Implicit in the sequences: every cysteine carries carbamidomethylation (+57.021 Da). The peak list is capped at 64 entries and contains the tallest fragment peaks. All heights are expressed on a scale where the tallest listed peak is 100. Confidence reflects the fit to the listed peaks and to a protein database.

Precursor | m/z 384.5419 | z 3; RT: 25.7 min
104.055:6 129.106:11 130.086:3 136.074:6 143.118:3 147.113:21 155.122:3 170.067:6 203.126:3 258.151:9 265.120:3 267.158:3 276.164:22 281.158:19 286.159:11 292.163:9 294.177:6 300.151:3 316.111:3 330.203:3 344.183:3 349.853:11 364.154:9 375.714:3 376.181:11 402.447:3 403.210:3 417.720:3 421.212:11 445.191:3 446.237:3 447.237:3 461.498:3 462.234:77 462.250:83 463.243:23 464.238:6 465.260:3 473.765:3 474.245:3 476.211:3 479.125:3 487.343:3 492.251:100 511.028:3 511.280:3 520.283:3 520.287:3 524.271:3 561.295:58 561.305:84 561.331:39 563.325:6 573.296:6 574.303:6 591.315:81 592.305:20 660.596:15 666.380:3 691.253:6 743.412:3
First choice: KYEAVVWEK (firm, 99%)
PTMs: none
Explained intensity: 59%
Cleavages seen: 7 of 8
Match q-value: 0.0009
Measured neutral mass: 1150.604 Da
Stretches of unproven order: K1-Y2
Ions assigned:
104.055 6 ?
129.106 11 y1-H2O+
130.086 3 y1-NH3+
136.074 6 imm. Y
143.118 3 ?
147.113 21 y1+
155.122 3 ?
170.067 6 ?
203.126 3 ?
258.151 9 y2-H2O+
265.120 3 ?
267.158 3 ?
276.164 22 y2+
281.158 19 y4++
286.159 11 int. VW
292.163 9 b2+
294.177 6 ?
300.151 3 ?
316.111 3 ?
330.203 3 ?
344.183 3 ?
349.853 11 ?
364.154 9 int. YEA
375.714 3 ?
376.181 11 ?
402.447 3 ?
403.210 3 b3-H2O+
417.720 3 ?
421.212 11 b3+
445.191 3 ?
446.237 3 ?
447.237 3 ?
461.498 3 ?
462.234 77 y3+
462.250 83 ?
463.243 23 y3+ 13C
464.238 6 ?
465.260 3 ?
473.765 3 ?
474.245 3 b4-H2O+
476.211 3 ?
479.125 3 ?
487.343 3 ?
492.251 100 b4+
511.028 3 ?
511.280 3 ?
520.283 3 ?
520.287 3 ?
524.271 3 ?
561.295 58 ?
561.305 84 y4+
561.331 39 ?
563.325 6 a5+
573.296 6 b5-H2O+
574.303 6 b5-NH3+
591.315 81 b5+
592.305 20 ?
660.596 15 ?
666.380 3 ?
691.253 6 ?
743.412 3 ?

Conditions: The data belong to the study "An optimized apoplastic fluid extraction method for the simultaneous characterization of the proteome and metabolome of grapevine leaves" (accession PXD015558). The sample is from Vitis vinifera. Digestion: trypsin. Run on TripleTOF 6600.